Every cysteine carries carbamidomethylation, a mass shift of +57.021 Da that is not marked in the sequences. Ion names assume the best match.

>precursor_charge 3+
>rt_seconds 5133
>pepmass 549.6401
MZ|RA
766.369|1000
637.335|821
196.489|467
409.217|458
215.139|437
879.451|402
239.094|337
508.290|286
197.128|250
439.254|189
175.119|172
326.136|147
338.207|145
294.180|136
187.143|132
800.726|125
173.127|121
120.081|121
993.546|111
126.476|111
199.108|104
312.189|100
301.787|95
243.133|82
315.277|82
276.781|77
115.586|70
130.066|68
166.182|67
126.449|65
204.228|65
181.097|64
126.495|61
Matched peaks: y(6) = 766.369 | y(5) = 637.335 | y(3) = 409.217 | a(2) = 215.139 | y(7) = 879.451 | y(4) = 508.290 | b(4)-H2O = 439.254 | y(1) = 175.119 | b(3)-H2O = 338.207 | LTP-H2O internal = 294.180 | imm F = 120.081 | TP internal = 199.108 | LTP internal = 312.189 | b(2) = 243.133 | TP-H2O internal = 181.097
Match: EILTPTIIEEVSFR - 0.99
Cleavages seen: 7 of 13
Order not fixed by the main ion series: E1-I2, L3-I7, S12-F13

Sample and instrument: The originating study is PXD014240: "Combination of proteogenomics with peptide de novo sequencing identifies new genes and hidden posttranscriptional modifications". Source organism: Sordaria macrospora. The sample: strain: R19027 (wild type); genotype: wild type; genome: PRJNA391581; material: mycelium; time: 7 days; medium: BMM liquid medium; method: trypsin digestion, pH 8. Protease for the digest: trypsin.